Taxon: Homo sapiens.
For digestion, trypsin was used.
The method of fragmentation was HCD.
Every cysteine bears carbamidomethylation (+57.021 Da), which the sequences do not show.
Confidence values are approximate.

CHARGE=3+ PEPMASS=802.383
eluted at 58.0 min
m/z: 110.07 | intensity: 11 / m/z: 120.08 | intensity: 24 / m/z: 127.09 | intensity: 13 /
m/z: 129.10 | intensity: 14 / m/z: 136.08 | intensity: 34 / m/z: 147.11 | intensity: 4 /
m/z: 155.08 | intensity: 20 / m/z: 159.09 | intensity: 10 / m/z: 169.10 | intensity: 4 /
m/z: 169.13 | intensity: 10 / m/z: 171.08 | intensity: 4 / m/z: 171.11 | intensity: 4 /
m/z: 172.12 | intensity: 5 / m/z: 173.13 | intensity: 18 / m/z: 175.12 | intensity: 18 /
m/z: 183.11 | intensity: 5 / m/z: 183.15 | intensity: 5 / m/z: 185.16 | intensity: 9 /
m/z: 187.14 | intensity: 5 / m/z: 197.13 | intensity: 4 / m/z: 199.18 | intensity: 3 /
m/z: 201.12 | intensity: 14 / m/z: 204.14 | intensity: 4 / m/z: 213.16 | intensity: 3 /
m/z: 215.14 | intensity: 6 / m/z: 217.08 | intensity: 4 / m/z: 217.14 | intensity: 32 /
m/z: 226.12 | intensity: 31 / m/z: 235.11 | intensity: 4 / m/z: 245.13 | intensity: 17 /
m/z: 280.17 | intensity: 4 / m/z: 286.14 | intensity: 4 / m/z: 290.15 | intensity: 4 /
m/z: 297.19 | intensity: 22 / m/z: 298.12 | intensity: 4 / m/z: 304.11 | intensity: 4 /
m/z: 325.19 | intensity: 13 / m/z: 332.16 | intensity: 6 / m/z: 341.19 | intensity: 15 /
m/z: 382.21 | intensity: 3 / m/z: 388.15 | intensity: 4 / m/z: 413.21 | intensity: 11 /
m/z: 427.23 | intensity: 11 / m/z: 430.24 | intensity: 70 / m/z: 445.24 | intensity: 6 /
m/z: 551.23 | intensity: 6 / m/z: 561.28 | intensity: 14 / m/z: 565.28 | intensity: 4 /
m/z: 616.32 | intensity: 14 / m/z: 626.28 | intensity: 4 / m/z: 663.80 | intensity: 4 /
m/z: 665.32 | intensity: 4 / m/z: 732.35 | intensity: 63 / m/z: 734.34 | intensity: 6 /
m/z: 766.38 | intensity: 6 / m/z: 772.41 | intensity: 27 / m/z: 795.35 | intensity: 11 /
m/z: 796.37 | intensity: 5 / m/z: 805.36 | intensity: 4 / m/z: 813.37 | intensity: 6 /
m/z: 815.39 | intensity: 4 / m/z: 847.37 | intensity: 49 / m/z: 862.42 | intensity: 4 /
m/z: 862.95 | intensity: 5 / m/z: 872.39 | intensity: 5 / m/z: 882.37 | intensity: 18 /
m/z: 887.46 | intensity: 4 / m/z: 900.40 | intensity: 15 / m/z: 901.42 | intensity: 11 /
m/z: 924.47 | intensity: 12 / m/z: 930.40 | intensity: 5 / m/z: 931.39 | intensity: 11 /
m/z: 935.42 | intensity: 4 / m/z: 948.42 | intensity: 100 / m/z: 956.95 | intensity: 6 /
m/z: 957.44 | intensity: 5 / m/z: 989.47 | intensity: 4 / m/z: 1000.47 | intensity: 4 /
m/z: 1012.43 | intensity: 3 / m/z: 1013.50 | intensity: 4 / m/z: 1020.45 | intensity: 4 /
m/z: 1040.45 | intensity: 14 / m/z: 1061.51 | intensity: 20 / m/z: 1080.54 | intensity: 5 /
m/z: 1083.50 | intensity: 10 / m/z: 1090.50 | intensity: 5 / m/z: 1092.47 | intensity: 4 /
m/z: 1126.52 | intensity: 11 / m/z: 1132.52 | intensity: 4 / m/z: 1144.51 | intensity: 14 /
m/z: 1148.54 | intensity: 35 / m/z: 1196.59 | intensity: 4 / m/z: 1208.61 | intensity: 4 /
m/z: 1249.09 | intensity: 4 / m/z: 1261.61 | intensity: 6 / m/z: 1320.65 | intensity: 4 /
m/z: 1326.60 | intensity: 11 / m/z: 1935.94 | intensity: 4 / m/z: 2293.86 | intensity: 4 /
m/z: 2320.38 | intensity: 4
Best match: MLSGGFGYSPFLSITDGNMPGTR
Confidence in the match: confident, 99%
Not ruled out: nothing close
Molecular formula: C106H161N27O33S2; Theoretical neutral mass: 2404.1192 Da; Organism: Homo sapiens; Precursor neutral mass: 2404.127 Da; Residues whose order the peaks leave open: M1-L2, G4-S9, P10-F11, G17-N18, P20-T22
Assignments: 175.12: y1; 430.24: y4; 561.28: y5; 732.35: y7; 847.37: y8; 948.42: y9; 1061.51: y10; 1148.54: y11; 1261.61: y12; 245.13: b2; 332.16: b3; 900.40: b9; 1144.51: b11; 413.21: y4-NH3; 930.40: y9-H2O; 931.39: y9-NH3; 1000.47: y19-NH3(2+); 795.35: b8-H2O; 882.37: b9-H2O; 217.14: a2; 796.37: precursor-H2O(3+); 127.09: int(PG-CO); 155.08: int(PG); 173.13: int(LS-CO); 183.11: int(LS-H2O); 187.14: int(IT-CO); 197.13: int(IT-H2O); 201.12: int(LS); 215.14: int(IT); 217.08: int(TD); 445.24: int(SPFL); 120.08: imm(F); 136.08: imm(Y)